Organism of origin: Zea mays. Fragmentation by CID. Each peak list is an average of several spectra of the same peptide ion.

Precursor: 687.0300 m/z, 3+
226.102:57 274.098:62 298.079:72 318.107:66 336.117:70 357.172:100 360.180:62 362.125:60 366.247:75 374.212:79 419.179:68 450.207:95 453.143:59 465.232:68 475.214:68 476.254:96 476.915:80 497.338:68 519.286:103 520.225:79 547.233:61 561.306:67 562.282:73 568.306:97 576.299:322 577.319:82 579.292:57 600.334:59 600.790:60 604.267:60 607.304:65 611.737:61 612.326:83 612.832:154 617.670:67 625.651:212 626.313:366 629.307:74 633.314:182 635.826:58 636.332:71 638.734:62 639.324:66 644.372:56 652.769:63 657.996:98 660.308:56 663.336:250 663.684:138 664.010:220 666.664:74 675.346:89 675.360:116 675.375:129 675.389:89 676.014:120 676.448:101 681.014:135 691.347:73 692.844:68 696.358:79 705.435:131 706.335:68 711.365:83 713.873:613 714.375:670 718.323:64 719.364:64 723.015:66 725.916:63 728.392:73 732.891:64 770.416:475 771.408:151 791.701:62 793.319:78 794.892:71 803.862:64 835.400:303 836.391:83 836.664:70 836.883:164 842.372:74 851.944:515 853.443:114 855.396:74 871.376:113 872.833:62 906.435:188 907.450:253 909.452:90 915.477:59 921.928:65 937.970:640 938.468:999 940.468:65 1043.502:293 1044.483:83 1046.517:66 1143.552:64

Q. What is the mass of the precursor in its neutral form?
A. A neutral mass of 2058.068 Da follows from (m/z − 1.00728) × 3.

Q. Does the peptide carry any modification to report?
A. Yes, the peptide has carbamidomethylation on C13.

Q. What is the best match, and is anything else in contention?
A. {"ALGDYLGVKVHAC(cam)VGGTSVR": 0.99}

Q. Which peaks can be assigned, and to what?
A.
519.286  y5+
576.299  y6+
675.375  y7+
835.400  y8+
906.435  y9+
1043.502  y10+
635.826  y12++
713.873  y14++
770.416  y15++
851.944  y16++
909.452  y17++
937.970  y18++
625.651  y18+++
663.336  y19+++
357.172  b4+
520.225  b5+
633.314  b6+
577.319  b11++
612.832  b12++
692.844  b13++
771.408  b8-H2O+
568.306  b11-H2O++
681.014  prec-H2O+++
336.117  int. GDY
636.332  y12++ iso1
714.375  y14++ iso1
836.391  y8+ iso1
938.468  y18++ iso1